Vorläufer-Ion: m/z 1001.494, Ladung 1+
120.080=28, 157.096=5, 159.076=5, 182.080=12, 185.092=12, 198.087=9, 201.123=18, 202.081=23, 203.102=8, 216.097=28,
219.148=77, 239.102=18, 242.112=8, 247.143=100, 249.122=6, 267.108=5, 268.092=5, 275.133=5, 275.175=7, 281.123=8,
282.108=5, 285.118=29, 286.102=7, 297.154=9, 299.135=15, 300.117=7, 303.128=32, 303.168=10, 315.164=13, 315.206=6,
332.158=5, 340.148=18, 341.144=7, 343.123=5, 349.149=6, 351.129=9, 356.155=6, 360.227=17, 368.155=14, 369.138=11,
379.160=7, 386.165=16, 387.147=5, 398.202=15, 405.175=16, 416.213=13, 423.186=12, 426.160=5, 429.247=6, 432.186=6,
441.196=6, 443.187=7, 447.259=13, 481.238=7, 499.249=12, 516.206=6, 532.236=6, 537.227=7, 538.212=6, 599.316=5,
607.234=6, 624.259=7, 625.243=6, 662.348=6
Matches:
1. FVISNTTGY	confident, 99%
Elemental formula: C46H68N10O15
Calculated monoisotopic mass: 1000.4866 Da
Bonds covered: 7 of 8
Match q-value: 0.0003
Assigned peaks: 247.143: b2+, 219.148: a2+, 303.128: internal SNT, 285.118: internal SNT-H2O, 216.097: internal NT, 120.080: F immonium, 202.081: internal SN, 201.123: internal IS, 340.148: y3+, 239.102: y2+, 360.227: b3+, 447.259: b4+, 416.213: internal ISNT, 315.164: internal ISN, 185.092: internal TT-H2O, 182.080: y1+, 423.186: y4-H2O+, 297.154: internal ISN-H2O, 198.087: internal NT-H2O, 203.102: internal TT, 624.259: y6-H2O+, 537.227: y5-H2O+, 429.247: b4-H2O+, 662.348: b6+, 625.243: y6-NH3+, 538.212: y5-NH3+, 441.196: y4+, 159.076: internal TG

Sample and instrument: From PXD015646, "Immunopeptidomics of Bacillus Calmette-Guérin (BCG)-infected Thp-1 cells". Experimental condition: organism: Homo sapiens infected with Mycobacterium bovis BCG; strain: THP-1; material: macrophage-like cells (PMA-differentiated); treatment: infection with BCG-GFP; extract: HLA class I-bound peptides (W6/32 immunoprecipitation); fraction: pooled odd HPLC fractions. Keep in mind that nobody digested this sample with a protease before measuring it. The data come from Orbitrap Fusion Lumos.